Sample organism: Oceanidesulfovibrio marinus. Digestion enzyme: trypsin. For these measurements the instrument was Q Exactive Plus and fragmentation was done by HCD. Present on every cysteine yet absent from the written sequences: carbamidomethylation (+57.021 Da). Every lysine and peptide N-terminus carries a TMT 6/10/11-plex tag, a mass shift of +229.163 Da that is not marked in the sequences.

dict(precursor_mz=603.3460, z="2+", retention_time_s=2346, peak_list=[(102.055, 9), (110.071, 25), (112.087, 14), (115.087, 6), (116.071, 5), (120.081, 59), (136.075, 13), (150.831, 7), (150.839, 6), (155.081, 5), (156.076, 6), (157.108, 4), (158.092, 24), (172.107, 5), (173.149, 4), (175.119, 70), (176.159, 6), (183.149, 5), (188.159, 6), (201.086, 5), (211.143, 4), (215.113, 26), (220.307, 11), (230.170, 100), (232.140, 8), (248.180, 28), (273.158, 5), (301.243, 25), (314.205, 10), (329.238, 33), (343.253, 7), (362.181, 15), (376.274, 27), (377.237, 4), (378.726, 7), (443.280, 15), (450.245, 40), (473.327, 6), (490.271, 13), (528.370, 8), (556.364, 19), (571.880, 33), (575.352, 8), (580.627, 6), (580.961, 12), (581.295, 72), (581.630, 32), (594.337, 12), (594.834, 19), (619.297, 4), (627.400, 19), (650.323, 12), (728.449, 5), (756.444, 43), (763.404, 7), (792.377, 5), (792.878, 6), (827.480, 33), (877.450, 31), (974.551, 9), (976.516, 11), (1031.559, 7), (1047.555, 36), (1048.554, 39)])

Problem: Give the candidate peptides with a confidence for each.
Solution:
- VNLAEAFGR 0.99

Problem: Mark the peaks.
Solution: 175.119 (y1) | 232.140 (y2) | 450.245 (y4) | 650.323 (y6) | 763.404 (y7) | 877.450 (y8) | 329.238 (b1) | 443.280 (b2) | 556.364 (b3) | 627.400 (b4) | 756.444 (b5) | 827.480 (b6) | 974.551 (b7) | 157.108 (y1-H2O) | 158.092 (y1-NH3) | 215.113 (y2-NH3) | 362.181 (y3-NH3) | 301.243 (a1) | 528.370 (a3) | 728.449 (a5) | 594.337 (prec-H2O++) | 594.834 (prec-NH3++) | 201.086 (AE internal) | 102.055 (imm(E)) | 112.087 (imm(R-NH3)) | 120.081 (imm(F)) | 230.170 (whole tag)

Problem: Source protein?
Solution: Cupin domain-containing protein (DQK91_14155, A0A6P1ZG01), residues 4 to 12.

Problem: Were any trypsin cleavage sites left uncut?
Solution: No site was missed.

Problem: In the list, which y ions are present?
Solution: y1, y2, y4, y6, y7 and y8.

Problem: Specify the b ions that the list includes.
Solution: b1, b2, b3, b4, b5, b6 and b7.